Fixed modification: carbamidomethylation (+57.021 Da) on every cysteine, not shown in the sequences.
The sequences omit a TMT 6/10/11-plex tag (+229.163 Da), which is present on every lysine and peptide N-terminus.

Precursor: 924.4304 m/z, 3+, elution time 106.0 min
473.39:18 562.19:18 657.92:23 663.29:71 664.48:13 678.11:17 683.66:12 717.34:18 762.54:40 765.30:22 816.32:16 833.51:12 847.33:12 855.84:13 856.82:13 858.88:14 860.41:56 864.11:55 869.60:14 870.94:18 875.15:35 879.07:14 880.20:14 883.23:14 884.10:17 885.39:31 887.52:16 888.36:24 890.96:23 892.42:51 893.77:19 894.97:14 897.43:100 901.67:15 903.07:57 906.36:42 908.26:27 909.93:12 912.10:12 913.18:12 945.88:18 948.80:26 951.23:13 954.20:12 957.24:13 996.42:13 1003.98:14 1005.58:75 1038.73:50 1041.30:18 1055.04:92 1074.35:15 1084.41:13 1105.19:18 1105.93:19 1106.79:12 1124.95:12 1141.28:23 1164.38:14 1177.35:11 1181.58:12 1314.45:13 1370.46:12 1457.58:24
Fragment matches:
ion	m/z
y6	562.19
y7	663.29
y8	762.54
y9	875.15
y14	1314.45
y14^2	657.92
y20^2	1003.98
b4	678.11
b5	765.30
b10	1370.46
b11	1457.58
b15^2	892.42
b16^2	948.80
b17^2	1005.58
b18^2	1055.04
b19^2	1105.93
b21^2	1177.35
b17-H2O^2	996.42
y7 13C	664.48
Assignment: VEGYSVGCECSPGGDLLVTGSADGR (0.90)
Modified residues: only the fixed ones; Molecular formula: C111[13C]4H184N31[15N]O43S2; Theoretical neutral mass: 2770.2741 Da; Precursor mass error: -1.7 ppm; Share of listed intensity explained: 38%; Cleavages seen: 10 of 24; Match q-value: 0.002; Species: Homo sapiens

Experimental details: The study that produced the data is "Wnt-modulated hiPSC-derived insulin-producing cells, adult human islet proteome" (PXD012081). Organism(s): Homo sapiens. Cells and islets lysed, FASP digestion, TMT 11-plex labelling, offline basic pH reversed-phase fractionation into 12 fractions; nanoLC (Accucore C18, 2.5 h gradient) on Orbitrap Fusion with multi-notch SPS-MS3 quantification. Experimental condition: run type: fraction series; material: hiPSC-derived pancreatic endocrine cells and adult pancreatic islets (mixed in TMT pool); extract: basic pH reversed-phase peptide fraction. The sample was digested using trypsin. Instrument: Orbitrap Fusion; fragmentation: CID. Fragments were measured at unit resolution, so match them within 0.5 m/z.